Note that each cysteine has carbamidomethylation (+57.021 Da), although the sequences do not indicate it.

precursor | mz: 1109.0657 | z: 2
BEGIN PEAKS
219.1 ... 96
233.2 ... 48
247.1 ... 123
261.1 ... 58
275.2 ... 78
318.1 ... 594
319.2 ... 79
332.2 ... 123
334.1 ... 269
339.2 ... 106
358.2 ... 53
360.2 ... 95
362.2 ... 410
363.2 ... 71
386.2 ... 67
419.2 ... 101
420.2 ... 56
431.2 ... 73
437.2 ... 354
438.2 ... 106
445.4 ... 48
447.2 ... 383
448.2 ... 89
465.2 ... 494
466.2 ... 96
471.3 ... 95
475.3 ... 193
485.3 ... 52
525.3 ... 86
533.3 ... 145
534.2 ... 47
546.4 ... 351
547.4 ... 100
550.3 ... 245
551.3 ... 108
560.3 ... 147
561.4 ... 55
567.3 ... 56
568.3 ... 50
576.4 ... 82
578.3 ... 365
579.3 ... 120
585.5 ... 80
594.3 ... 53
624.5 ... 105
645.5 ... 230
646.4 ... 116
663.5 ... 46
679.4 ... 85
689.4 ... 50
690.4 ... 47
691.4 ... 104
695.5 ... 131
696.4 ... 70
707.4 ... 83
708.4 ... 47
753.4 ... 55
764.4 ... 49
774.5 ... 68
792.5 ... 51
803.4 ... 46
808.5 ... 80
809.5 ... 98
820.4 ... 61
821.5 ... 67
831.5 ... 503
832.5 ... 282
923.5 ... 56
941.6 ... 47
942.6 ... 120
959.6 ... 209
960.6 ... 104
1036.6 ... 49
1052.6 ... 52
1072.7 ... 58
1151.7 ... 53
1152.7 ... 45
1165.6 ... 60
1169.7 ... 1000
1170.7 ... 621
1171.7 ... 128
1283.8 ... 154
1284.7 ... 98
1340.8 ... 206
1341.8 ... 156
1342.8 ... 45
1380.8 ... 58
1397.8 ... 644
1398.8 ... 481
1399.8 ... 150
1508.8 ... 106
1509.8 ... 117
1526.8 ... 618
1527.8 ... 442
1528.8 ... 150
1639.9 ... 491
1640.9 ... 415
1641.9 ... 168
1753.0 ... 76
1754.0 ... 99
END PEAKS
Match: MDAFIIEGGNPLQGEVAISGAK
Match confidence: high, 99%
Monoisotopic mass: 2216.1147 Da | Precursor mass error: +1.0 ppm | Share of listed intensity explained: 76% | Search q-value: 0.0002
Annotation: 219.1: a2+ | 247.1: b2+ | 275.2: y3+ | 318.1: b3+ | 362.2: y4+ | 363.2: y4+ M+1 | 437.2: a4+ | 447.2: b4-H2O+ | 448.2: b4-H2O+ M+1 | 465.2: b4+ | 466.2: b4+ M+1 | 475.3: y5+ | 546.4: y6+ | 547.4: y6+ M+1 | 550.3: a5+ | 560.3: b5-H2O+ | 561.4: b5-H2O+ M+1 | 576.4: y12-H2O++ | 578.3: b5+ | 579.3: b5+ M+1 | 585.5: y12++ | 645.5: y7+ | 646.4: y7+ M+1 | 663.5: a6+ | 691.4: b6+ | 774.5: y8+ | 792.5: a7+ | 803.4: b7-NH3+ | 820.4: b7+ | 831.5: y9+ | 832.5: y9+ M+1 | 942.6: y10-NH3+ | 959.6: y10+ | 960.6: y10+ M+1 | 1072.7: y11+ | 1151.7: y12-H2O+ | 1169.7: y12+ | 1170.7: y12+ M+1 | 1283.8: y13+ | 1284.7: y13+ M+1 | 1340.8: y14+ | 1341.8: y14+ M+1 | 1380.8: y15-NH3+ | 1397.8: y15+ | 1398.8: y15+ M+1 | 1508.8: y16-H2O+ | 1509.8: y16-NH3+ | 1526.8: y16+ | 1527.8: y16+ M+1 | 1639.9: y17+ | 1640.9: y17+ M+1 | 1753.0: y18+ | 1754.0: y18+ M+1

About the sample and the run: Sample conditions: organism: enrichment culture (Acetobacterium wieringae and Comamonas sp.); material: cells; medium: H2/bicarbonate minimal medium; treatment: isoprene; time: 10 days. Enzymatic digestion was performed using trypsin. Fragment spectra were generated by HCD and measured on Orbitrap Fusion Lumos. Low-resolution MS/MS; allow 0.5 m/z on fragment masses.